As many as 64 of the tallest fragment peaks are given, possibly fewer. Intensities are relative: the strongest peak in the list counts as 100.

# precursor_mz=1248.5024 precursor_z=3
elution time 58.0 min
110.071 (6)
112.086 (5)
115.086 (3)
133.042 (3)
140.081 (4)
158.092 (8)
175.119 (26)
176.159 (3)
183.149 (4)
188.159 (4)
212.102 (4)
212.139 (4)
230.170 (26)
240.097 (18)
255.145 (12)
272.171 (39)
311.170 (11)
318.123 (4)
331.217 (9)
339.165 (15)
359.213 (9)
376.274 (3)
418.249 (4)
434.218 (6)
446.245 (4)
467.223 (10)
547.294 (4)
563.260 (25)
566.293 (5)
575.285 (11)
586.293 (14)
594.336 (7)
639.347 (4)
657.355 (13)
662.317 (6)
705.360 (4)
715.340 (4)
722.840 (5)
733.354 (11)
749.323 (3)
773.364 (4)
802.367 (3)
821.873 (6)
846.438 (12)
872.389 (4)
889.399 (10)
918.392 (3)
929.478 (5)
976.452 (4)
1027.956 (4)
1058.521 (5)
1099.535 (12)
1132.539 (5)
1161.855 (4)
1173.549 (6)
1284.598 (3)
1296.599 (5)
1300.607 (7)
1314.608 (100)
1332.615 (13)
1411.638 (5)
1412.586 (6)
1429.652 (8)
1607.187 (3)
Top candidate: (+229.16)-ESESALM(+15.99)EDRDES(+79.97)EVS(+79.97)DEGGSPISSEGQEPR - 0.90; (+229.16)-ESESALM(+15.99)EDRDES(+79.97)EVSDEGGS(+79.97)PISSEGQEPR - 0.05
The peaks do not settle the modification site.
Mods: a TMT 6/10/11-plex tag on the N-terminus, oxidation on M7, phosphorylation on S13 and phosphorylation on S16
Molecular formula: C139[13C]4H230N39[15N]O71P2S
Monoisotopic mass: 3742.4917 Da
Protein match: Cyclin-G-associated kinase (GAK, O14976)
Organism: Homo sapiens
Observed mass: 3742.485 Da
Stretches of unproven order: M7-D17, G19-S21, P22-I23, G27-E29
Peak identities for the first candidate:
ion	m/z
imm R-17	112.086
y1-17	158.092
y1	175.119
cleaved tag	230.170
y2-17	255.145
y2	272.171
a1	331.217
b1	359.213
a2	418.249
b2	446.245
a3	547.294
b3	575.285
y5	586.293
b4	662.317
a5	705.360
y6	715.340
b5	733.354
y7	802.367
b6	846.438
y8	889.399
b14-98^2	918.392
b7-64	929.478
b8-64	1058.521
y10	1099.535
b9-64	1173.549
y13	1300.607
y14-18	1411.638
y14	1429.652

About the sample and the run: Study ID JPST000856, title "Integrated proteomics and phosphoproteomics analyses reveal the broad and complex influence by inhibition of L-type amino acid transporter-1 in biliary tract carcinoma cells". Taxon: Homo sapiens. Proteolysis was carried out with trypsin. Instrument used: Q Exactive.